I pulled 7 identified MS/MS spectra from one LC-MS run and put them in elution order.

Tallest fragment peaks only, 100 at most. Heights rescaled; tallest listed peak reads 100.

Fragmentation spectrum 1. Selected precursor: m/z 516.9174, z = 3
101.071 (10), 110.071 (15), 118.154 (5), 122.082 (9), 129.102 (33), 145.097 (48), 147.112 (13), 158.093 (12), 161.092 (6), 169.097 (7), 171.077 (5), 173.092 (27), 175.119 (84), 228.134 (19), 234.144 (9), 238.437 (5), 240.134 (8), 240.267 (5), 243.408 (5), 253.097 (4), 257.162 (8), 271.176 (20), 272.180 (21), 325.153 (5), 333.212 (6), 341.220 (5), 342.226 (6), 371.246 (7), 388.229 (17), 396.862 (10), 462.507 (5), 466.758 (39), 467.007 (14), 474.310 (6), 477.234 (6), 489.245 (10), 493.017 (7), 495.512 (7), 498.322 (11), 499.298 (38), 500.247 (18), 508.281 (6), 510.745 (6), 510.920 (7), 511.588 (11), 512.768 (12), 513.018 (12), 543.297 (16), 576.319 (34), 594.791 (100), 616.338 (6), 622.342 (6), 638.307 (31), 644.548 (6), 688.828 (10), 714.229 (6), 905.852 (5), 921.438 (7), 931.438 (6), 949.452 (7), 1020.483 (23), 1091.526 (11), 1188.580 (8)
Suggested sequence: TATSPAAEDEKDVSK - 0.99
Calculated mass: 1547.7315 Da | Bond coverage: 9 of 14 | Source protein: Aminoglycoside phosphotransferase domain-containing protein (Amuc_0030, B2UL88) | Residues: 257-271
Ion assignments: y1-H2O (129.102); a2 (145.097); y1 (147.112); b2 (173.092); y2 (234.144); internal-PAA (240.134); y3 (333.212); y9(2+) (510.745); parent-H2O(3+) (510.920); y11(2+) (594.791); y12(2+) (638.307); y13(2+) (688.828); y8-H2O (931.438); y8 (949.452); y9 (1020.483); y10 (1091.526); y11 (1188.580)

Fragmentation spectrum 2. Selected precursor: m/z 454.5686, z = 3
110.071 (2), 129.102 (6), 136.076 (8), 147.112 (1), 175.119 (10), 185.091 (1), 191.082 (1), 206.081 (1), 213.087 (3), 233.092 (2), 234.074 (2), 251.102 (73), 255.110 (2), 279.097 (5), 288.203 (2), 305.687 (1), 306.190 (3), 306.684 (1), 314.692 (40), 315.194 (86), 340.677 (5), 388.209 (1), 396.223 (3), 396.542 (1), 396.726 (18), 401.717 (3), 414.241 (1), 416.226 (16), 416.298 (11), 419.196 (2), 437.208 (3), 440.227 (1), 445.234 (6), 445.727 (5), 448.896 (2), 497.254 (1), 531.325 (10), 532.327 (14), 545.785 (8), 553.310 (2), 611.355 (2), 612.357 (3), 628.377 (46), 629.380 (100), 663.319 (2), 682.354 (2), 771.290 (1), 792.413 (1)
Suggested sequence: DRPALEGYRER - 0.90
Calculated mass: 1360.6848 Da | Bond coverage: 7 of 10 | Source protein: Glycosyl hydrolase family 98 putative carbohydrate binding module (Amuc_1438, B2UKY7) | Residues: 95-105
Ion assignments: imm(Y) (136.076); y1 (175.119); b2-NH3 (255.110); y5(2+) (340.677); y10(3+) (416.226); b4 (440.227); parent-NH3(3+) (448.896); y8(2+) (497.254); y9(2+) (545.785); b5 (553.310); y5-NH3 (663.319); b6 (682.354)

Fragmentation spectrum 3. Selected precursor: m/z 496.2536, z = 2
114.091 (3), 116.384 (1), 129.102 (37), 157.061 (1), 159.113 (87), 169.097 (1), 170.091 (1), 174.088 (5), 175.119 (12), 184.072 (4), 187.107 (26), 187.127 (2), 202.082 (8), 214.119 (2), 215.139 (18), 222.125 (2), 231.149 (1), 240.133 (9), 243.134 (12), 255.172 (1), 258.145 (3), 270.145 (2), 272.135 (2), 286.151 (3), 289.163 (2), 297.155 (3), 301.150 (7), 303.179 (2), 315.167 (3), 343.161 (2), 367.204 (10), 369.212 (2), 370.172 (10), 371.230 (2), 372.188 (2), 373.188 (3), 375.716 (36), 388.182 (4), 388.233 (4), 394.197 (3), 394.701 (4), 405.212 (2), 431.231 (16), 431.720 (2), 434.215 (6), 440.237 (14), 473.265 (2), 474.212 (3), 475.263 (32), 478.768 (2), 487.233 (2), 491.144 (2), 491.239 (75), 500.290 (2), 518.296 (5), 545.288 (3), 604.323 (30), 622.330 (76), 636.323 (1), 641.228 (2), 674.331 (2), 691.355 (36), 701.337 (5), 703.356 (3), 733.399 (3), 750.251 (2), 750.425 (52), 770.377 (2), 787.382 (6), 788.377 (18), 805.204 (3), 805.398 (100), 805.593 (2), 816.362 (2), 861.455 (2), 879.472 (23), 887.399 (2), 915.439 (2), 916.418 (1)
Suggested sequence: SVNSIGMQR - 0.99
Calculated mass: 990.4917 Da | Bond coverage: 7 of 8 | Source protein: Acyl-[acyl-carrier-protein]--UDP-N-acetylglucosamine O-acyltransferase (lpxA, B2ULY0) | Residues: 191-199
Ion assignments: a2 (159.113); b2-H2O (169.097); internal-NS-CO (174.088); y1 (175.119); internal-NS-H2O (184.072); b2 (187.107); internal-NS (202.082); internal-VN (214.119); internal-SIG-H2O (240.133); internal-SIG (258.145); y2-NH3 (286.151); internal-NSI-H2O (297.155); b3 (301.150); y2 (303.179); internal-NSI (315.167); b4-H2O (370.172); internal-NSIG (372.188); b4 (388.182); y7-H2O(2+) (394.197); y3 (434.215); y4-NH3 (474.212); y4 (491.239); y5 (604.323); y6-NH3 (674.331); y6 (691.355); y7-H2O (787.382); y7-NH3 (788.377); y7 (805.398)
Probable co-eluting peptide: IEKFSVNR (2+), giving b2 (243.134); y2 (289.163); b3 (371.230); y3 (388.233); y4 (475.263); b4 (518.296); y5 (622.330); y6 (750.425); y7 (879.472)

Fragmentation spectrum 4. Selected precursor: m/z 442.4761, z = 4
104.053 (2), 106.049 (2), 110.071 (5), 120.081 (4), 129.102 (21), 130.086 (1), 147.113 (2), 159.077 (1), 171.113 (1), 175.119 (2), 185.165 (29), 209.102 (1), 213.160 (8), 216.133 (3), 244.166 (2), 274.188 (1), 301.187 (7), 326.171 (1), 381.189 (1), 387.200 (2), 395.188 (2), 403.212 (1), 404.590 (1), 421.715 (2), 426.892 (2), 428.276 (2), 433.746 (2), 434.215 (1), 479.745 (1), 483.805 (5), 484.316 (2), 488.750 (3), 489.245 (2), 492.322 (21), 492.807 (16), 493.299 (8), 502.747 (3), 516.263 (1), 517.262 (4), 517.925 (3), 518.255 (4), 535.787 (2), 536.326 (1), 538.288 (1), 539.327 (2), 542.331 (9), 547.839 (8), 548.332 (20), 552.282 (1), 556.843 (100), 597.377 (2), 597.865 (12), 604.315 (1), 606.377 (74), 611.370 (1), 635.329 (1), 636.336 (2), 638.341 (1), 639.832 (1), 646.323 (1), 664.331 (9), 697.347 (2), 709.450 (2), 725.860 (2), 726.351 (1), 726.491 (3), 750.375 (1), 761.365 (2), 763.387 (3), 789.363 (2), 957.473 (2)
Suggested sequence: SKTGDAHLGHVFTDGPK - 0.90
Calculated mass: 1765.8747 Da | Bond coverage: 14 of 16 | Source protein: Multifunctional fusion protein (msrB, B2UQK3) | Residues: 313-329
Ion assignments: imm(H) (110.071); imm(F) (120.081); y1-H2O (129.102); y1-NH3 (130.086); y1 (147.113); b2 (216.133); y2 (244.166); y3 (301.187); y11(3+) (403.212); y12(3+) (426.892); b9(2+) (434.215); b10(2+) (502.747); y5 (517.262); y15(3+) (517.925); y15(3+) 13C (518.255); y10(2+) (535.787); b11(2+) (552.282); y11(2+) (604.315); y12(2+) (639.832); y6-H2O (646.323); y6 (664.331); y13(2+) (697.347); y14(2+) (725.860); y9 (957.473)

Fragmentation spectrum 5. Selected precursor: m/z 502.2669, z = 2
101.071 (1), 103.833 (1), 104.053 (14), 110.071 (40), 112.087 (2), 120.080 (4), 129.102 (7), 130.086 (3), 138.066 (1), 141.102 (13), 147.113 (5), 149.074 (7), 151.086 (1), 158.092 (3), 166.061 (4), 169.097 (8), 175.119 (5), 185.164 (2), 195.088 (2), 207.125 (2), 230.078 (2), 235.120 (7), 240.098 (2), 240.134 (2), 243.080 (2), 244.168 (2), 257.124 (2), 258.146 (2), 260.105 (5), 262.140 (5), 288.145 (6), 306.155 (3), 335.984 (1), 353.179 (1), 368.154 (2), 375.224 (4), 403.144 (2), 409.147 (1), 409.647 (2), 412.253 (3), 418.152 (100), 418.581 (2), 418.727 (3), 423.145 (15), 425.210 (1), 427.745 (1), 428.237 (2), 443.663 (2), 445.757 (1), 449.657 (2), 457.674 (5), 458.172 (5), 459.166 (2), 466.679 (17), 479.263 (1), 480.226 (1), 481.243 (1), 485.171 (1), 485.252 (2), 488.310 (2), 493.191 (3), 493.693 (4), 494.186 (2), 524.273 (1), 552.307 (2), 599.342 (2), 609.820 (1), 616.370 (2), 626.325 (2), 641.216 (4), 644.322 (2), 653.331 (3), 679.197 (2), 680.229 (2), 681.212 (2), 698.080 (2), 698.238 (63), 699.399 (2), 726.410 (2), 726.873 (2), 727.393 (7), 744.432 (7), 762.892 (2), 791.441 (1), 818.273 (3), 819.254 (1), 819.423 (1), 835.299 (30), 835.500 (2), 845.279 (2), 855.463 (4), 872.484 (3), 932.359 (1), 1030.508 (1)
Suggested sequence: MQQQILDK - 0.90
Calculated mass: 1002.5168 Da | Bond coverage: 7 of 7 | Source protein: Pyruvate flavodoxin/ferredoxin oxidoreductase domain protein (Amuc_0799, B2UQ98) | Residues: 542-549
Ion assignments: imm(Q) (101.071); imm(M) (104.053); y1-H2O (129.102); y1-NH3 (130.086); y1 (147.113); b2-NH3 (243.080); b2 (260.105); y2 (262.140); y3 (375.224); y7-H2O(2+) (427.745); y7-NH3(2+) (428.237); y4 (488.310); y5-NH3 (599.342); y5 (616.370); y6-H2O (726.410); y6-NH3 (727.393); y6 (744.432); y7-NH3 (855.463); y7 (872.484)

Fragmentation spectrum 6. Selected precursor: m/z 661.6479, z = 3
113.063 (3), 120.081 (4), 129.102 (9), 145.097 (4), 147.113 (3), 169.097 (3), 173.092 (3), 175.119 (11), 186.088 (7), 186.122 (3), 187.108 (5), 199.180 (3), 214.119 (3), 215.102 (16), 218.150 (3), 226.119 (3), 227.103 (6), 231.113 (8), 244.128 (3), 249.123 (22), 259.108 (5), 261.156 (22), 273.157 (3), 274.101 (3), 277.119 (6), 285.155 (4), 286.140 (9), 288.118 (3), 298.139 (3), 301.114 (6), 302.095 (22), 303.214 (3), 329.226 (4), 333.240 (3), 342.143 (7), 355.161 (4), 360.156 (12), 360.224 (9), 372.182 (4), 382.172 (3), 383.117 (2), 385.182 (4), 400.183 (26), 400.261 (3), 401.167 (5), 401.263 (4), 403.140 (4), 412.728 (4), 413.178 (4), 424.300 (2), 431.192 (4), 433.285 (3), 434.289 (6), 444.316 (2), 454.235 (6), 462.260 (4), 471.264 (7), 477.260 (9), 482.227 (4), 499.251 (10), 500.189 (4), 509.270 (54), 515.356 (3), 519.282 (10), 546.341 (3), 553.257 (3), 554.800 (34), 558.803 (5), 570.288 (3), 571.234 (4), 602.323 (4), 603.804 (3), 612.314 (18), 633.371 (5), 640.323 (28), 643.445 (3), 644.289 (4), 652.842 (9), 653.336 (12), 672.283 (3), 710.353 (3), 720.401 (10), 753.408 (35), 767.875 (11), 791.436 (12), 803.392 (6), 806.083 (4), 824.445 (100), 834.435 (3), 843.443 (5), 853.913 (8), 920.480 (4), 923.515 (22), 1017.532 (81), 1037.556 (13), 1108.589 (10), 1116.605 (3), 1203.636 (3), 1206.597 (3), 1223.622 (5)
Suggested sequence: EFTADDTSVPEASSGSVKR - 0.99
Calculated mass: 1981.9229 Da | Bond coverage: 15 of 18 | Source protein: Sulfatase (Amuc_1118, B2UR59) | Residues: 245-263
Ion assignments: imm(F) (120.081); y1 (175.119); internal-GSV-H2O (226.119); internal-GSV (244.128); a2 (249.123); b2-H2O (259.108); b2 (277.119); internal-TAD (288.118); internal-PEA (298.139); y2 (303.214); b3-H2O (360.156); b4-H2O (431.192); y10(2+) (509.270); y5 (546.341); y11(2+) (558.803); y12(2+) (602.323); y6 (633.371); y13(2+) (652.842); y14(2+) (710.353); y7 (720.401); y15(2+) (767.875); y8 (791.436); y16(2+) (803.392); y17(2+) (853.913); y9 (920.480); y10 (1017.532); y11 (1116.605); y12 (1203.636)

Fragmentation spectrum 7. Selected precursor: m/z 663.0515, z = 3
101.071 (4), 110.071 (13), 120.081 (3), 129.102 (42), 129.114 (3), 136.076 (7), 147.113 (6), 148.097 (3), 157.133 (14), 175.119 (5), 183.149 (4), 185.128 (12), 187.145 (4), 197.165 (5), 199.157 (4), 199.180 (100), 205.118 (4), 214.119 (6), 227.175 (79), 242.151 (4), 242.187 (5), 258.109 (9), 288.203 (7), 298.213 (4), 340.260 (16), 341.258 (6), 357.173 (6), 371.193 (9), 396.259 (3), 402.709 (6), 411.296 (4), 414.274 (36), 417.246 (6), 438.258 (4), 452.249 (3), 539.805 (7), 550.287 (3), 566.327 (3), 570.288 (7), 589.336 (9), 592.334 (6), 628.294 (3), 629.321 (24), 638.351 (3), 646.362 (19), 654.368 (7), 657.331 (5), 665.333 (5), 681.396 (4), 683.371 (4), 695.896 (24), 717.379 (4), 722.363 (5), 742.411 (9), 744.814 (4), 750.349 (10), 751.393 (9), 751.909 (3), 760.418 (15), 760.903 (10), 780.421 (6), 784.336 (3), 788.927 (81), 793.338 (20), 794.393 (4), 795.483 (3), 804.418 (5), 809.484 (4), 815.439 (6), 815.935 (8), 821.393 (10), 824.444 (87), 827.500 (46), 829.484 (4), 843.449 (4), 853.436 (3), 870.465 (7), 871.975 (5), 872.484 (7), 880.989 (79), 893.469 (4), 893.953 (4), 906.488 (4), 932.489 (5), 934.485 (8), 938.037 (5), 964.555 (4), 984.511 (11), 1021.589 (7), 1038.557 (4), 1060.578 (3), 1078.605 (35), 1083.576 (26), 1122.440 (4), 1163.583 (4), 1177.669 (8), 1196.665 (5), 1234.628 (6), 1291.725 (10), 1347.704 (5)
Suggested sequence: LIIAGEVNVGGHPSTKPGLK - 0.99
Calculated mass: 1986.1262 Da | Bond coverage: 13 of 19 | Source protein: Hemolysin A (Amuc_1825, B2UN32) | Residues: 25-44
Ion assignments: imm(H) (110.071); y1-H2O (129.102); y1 (147.113); internal-IA-CO (157.133); internal-IA (185.128); a2 (199.180); internal-VN (214.119); b2 (227.175); internal-IAG (242.151); internal-AGE (258.109); internal-IIA (298.213); b3 (340.260); internal-IAGE (371.193); y4-H2O (396.259); b4 (411.296); y4 (414.274); y11(2+) (539.805); y12(2+) (589.336); y13(2+) (646.362); y14(2+) (695.896); y15-NH3(2+) (751.909); y15(2+) (760.418); y16-NH3(2+) (780.421); y16(2+) (788.927); y8-H2O (809.484); y17-H2O(2+) (815.439); y17-NH3(2+) (815.935); y17(2+) (824.444); y8 (827.500); y18-H2O(2+) (871.975); y18-NH3(2+) (872.484); y18(2+) (880.989); y9 (964.555); y10 (1021.589); y11 (1078.605); y12 (1177.669); y13 (1291.725)
Probable co-eluting peptide: KIVNQLPDELR (2+), giving y1 (175.119); b2 (242.187); y2 (288.203); b3 (341.258); y3 (417.246); y6 (742.411); y7 (870.465); y8 (984.511); y9 (1083.576); y10 (1196.665)

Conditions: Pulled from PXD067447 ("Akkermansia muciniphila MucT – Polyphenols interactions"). The sample is from Akkermansia muciniphila ATCC BAA-835. Experimental condition: strain: MucT (ATCC BAA-835); material: cells; medium: basal medium; treatment: vehicle control; time: 12 h. Proteins were digested with trypsin. How were the spectra acquired? On Orbitrap Exploris 480, using HCD.